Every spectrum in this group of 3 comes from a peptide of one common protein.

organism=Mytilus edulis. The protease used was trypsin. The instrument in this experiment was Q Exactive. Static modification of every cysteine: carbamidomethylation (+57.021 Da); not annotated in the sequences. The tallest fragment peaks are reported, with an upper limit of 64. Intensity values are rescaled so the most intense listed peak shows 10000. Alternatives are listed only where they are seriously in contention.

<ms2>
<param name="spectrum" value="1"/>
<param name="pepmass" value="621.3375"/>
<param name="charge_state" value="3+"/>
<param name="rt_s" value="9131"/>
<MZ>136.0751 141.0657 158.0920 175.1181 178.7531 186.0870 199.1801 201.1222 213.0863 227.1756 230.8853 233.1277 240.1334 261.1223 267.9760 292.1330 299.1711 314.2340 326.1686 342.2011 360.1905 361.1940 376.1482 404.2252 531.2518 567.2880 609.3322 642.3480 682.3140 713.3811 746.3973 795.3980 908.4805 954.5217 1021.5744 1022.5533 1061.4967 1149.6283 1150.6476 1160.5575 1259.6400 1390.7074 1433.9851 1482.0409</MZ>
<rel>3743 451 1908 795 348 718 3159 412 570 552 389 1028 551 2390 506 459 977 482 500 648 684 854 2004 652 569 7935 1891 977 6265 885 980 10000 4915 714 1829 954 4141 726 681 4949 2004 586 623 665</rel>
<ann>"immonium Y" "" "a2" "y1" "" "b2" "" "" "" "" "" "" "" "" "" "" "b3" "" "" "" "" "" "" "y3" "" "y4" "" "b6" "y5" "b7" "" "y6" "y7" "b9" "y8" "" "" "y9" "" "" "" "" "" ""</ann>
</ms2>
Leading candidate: NAIETLAQLLLDYQTR (0.99)
Probable co-eluting peptide: ILDPYVVGEEHYTVAR [z=3] - b2 227.1756, b3 342.2011, y5 609.3322, y6 746.3973, y9 1061.4967, y11 1259.6400

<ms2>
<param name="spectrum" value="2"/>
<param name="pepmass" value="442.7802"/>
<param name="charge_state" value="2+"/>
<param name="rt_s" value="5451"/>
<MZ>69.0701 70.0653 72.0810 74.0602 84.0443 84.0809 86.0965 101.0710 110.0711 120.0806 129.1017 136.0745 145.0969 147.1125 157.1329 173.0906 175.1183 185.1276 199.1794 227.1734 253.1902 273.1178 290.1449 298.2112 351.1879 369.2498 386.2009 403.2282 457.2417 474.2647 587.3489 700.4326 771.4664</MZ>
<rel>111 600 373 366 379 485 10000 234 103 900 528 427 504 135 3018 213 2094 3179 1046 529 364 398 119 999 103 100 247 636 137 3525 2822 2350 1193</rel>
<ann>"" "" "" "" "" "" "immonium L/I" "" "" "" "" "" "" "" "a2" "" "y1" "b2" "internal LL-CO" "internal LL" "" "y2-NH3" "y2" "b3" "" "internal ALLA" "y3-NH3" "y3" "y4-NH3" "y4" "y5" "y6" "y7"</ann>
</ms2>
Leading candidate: LALLALDR (0.99)

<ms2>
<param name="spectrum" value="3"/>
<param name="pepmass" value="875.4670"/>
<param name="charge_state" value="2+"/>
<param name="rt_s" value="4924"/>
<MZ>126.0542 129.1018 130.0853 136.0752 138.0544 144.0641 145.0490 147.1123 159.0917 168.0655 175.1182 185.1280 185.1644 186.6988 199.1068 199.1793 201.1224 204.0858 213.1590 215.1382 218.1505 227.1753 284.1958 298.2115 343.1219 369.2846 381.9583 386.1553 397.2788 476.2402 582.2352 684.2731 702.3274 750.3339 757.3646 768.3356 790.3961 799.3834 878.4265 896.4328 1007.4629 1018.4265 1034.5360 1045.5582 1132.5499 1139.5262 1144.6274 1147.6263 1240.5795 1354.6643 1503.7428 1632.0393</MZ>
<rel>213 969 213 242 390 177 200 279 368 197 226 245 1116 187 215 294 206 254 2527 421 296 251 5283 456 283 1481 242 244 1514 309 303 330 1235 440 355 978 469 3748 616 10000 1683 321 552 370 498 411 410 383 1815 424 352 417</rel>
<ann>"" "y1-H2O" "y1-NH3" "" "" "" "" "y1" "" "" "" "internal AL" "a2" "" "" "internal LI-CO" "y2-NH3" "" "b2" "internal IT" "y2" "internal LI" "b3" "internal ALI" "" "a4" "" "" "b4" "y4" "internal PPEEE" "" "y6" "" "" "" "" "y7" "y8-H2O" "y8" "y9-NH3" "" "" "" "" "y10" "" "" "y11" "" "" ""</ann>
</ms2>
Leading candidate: LVALITDQPPPEEEAK (0.99)

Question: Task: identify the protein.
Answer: Armadillo repeat-containing protein 3 (MEDL_57363, A0A8S3UNT4).

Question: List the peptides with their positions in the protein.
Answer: NAIETLAQLLLDYQTR (188-203), LALLALDR (229-236), LVALITDQPPPEEEAK (281-296).

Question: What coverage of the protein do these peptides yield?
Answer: Coverage by residue: 40 of 930 (4%).